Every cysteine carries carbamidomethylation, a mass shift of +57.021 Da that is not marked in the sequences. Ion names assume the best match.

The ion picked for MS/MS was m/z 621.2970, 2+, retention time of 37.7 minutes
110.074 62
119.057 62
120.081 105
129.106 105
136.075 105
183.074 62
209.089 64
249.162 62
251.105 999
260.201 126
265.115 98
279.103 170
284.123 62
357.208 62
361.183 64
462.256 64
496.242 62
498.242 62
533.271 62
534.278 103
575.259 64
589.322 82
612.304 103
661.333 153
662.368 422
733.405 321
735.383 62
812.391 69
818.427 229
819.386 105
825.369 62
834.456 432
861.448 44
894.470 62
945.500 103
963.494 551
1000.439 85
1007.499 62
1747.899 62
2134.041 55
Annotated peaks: 260.201 y2 +IK | 462.256 y4 +SD | 662.368 y6 +SL | 733.405 y7 +A | 834.456 y8 +T | 963.494 y9 +E | 357.208 y3-H2O | 945.500 y9-H2O | 251.105 a2 | 136.075 immonium Y
First choice: DYETASLSDIK
Assignment confidence: firm, 99%
Precursor mass error: -2.3 ppm
Share of listed intensity explained: 56%
Measured neutral mass: 1240.579 Da

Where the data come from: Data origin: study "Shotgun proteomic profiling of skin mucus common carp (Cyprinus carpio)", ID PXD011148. Organism: Cyprinus carpio. Recorded for this sample: material: skin mucus; treatment: Ichthyophthirius multifiliis exposure by cohabitation; time: 1 day post-exposure; group: exposed 1 day. Enzymatic digestion was performed using trypsin. Spectrometer: TripleTOF 5600.